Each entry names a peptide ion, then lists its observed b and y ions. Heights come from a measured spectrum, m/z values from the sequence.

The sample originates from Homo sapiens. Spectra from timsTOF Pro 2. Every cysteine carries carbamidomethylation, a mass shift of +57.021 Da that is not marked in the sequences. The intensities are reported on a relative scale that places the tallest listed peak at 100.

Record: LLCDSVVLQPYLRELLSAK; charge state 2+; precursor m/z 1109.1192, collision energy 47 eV
  688.333,100 (b6)
  787.402,94 (b7)
  900.486,70 (b8)
  1092.641,94 (y9)
  1189.694,11 (y10)
  1317.753,58 (y11)
  1430.837,100 (y12)
  1529.905,80 (y13)

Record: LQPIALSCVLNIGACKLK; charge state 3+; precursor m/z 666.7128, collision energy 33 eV
  395.236,48 (y7^2)
  619.360,51 (y5)
  636.408,32 (b6)
  676.381,27 (y6)
  681.865,44 (y12^2)
  738.407,43 (y13^2)
  773.926,37 (y14^2)
  789.465,50 (y7)
  869.971,65 (b16^2)
  878.994,100 (y16^2)
  903.508,21 (y8)
  1016.592,24 (y9)
  1209.666,21 (b11)
  1275.691,7 (y11)
  1362.723,22 (y12)

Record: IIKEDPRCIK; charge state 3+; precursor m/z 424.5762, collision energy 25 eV
  337.194,84 (y5^2)
  355.270,42 (b3)
  459.229,59 (y7^2)
  484.313,56 (b4)
  506.766,57 (b8^2)
  523.277,100 (y8^2)
  576.329,36 (y4)
  579.819,73 (y9^2)
  599.340,92 (b5)
  673.381,42 (y5)
  788.408,58 (y6)
  917.451,25 (y7)
  1045.546,37 (y8)

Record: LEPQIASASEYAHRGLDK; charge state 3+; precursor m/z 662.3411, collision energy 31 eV
  243.134,16 (b2)
  294.677,16 (y5^2)
  468.245,13 (b4)
  480.257,20 (y8^2)
  581.329,23 (b5)
  588.346,12 (y5)
  623.812,16 (y11^2)
  652.366,13 (b6)
  667.328,28 (y12^2)
  699.338,16 (b13^2)
  702.847,22 (y13^2)
  725.405,8 (y6)
  739.398,11 (b7)
  759.389,13 (y14^2)
  796.442,12 (y7)
  805.900,24 (b15^2)
  823.418,17 (y15^2)
  862.442,12 (b16^2)
  871.945,100 (y16^2)
  936.466,20 (y17^2)
  959.506,7 (y8)
  1088.548,10 (y9)
  1175.580,11 (y10)
  1404.687,10 (y13)
  1517.771,3 (y14)

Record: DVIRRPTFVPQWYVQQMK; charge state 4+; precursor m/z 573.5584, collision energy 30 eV
  278.153,55 (y2)
  406.212,31 (y3)
  491.744,31 (y7^2)
  493.283,77 (b8^2)
  534.270,50 (y4)
  542.817,87 (b9^2)
  591.343,28 (b10^2)
  633.339,48 (y5)
  640.389,42 (b5)
  655.372,100 (b11^2)
  737.442,5 (b6)
  748.412,51 (b12^2)
  796.402,69 (y6)
  829.944,34 (b13^2)
  879.478,26 (b14^2)
  943.507,38 (b15^2)
  982.482,29 (y7)
  982.520,10 (y15^2)
  1110.540,36 (y8)

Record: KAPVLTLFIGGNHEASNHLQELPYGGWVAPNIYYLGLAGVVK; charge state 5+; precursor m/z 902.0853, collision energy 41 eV
  246.181,100 (y2)
  402.271,38 (y4)
  473.308,58 (y5)
  509.345,60 (b5)
  586.392,49 (y6)
  643.414,66 (y7)
  703.906,66 (y13^2)
  723.476,49 (b7)
  739.412,66 (b14^2)
  739.424,73 (y14^2)
  756.498,55 (y8)
  919.561,51 (y9)
  1000.539,54 (b19^2)
  1082.625,76 (y10)
  1129.090,65 (b21^2)
  1185.632,50 (b22^2)
  1195.708,54 (y11)
  1309.751,33 (y12)
  1310.712,43 (y24^2)
  1406.804,26 (y13)